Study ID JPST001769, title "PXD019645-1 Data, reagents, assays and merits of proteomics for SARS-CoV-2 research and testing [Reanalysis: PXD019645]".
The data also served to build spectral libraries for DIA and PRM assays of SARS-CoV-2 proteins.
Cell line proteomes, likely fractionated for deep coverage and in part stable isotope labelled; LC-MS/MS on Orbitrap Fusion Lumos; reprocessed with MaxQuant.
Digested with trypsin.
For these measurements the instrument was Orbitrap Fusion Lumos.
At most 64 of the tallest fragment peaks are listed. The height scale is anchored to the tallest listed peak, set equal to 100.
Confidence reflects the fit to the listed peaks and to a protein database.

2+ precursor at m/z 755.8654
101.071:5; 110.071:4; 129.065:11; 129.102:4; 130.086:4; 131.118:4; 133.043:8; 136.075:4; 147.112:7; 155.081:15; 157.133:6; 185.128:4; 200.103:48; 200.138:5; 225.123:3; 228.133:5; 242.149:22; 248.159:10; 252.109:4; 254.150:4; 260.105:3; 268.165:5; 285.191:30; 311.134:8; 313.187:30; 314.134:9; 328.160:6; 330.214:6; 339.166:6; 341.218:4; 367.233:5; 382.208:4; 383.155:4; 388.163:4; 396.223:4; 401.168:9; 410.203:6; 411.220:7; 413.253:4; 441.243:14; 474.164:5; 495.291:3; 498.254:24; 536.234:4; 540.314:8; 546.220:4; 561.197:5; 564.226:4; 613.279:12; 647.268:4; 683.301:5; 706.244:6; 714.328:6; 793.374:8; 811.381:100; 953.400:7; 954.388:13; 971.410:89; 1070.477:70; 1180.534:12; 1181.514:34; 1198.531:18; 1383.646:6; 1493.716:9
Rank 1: AGALQVC[Carbamidomethyl]PTDSYTK, secure, 99%
Mods: carbamidomethylation on C7
Chemical formula: C64H103N17O23S
Calculated monoisotopic mass: 1509.7133 Da
Matched intensity: 83%
Residues the ladder does not order: A1-G2
Peak annotations: 101.07 [a2] | 129.07 [b2] | 129.10 [y1-H2O] | 130.09 [y1-NH3] | 133.04 [imm C(cam)] | 136.08 [imm Y] | 147.11 [y1] | 157.13 [internal-AL-CO] | 185.13 [internal-AL] | 200.10 [b3] | 200.14 [internal-QV-CO] | 228.13 [internal-QV] | 242.15 [internal-LQ] | 248.16 [y2] | 260.11 [internal-VC[Carbamidomethyl]] | 285.19 [a4] | 313.19 [b4] | 314.13 [internal-PTD] | 341.22 [internal-LQV] | 388.16 [internal-QVC[Carbamidomethyl]] | 401.17 [internal-PTDS] | 411.22 [y3] | 413.25 [a5] | 441.24 [b5] | 474.16 [internal-C[Carbamidomethyl]PTD] | 498.25 [y4] | 540.31 [b6] | 564.23 [internal-PTDSY] | 613.28 [y5] | 714.33 [y6] | 793.37 [y7-H2O] | 811.38 [y7] | 953.40 [y8-H2O] | 954.39 [y8-NH3] | 971.41 [y8] | 1070.48 [y9] | 1180.53 [y10-H2O] | 1181.51 [y10-NH3] | 1198.53 [y10]